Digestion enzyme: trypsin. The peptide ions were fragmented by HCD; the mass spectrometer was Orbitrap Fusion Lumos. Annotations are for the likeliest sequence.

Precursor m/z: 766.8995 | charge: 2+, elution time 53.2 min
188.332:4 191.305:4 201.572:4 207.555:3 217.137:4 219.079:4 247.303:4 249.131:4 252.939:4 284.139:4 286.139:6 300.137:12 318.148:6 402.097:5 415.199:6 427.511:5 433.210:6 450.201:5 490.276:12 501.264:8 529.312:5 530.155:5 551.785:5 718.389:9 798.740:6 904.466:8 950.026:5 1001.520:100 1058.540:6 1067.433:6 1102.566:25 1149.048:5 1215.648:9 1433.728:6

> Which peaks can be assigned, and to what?
490.276: y4
718.389: y6 +LD
904.466: y7 +W
1001.520: y8 +P
501.264: y8^2
1102.566: y9 +T
551.785: y9^2
1215.648: y10 +L
1433.728: y12 +SM
318.148: b3 +VSM
300.137: b3-H2O
219.079: internal SM
284.139: internal PW
415.199: internal WLD
433.210: internal SMLT

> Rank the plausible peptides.
#1 VSMLTPWLDAFPR, probability 0.99

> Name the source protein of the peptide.
[acyl-carrier-protein] S-malonyltransferase (CTHT_0045090, G0S9A1, Chaetomium thermophilum), residues 68 to 80.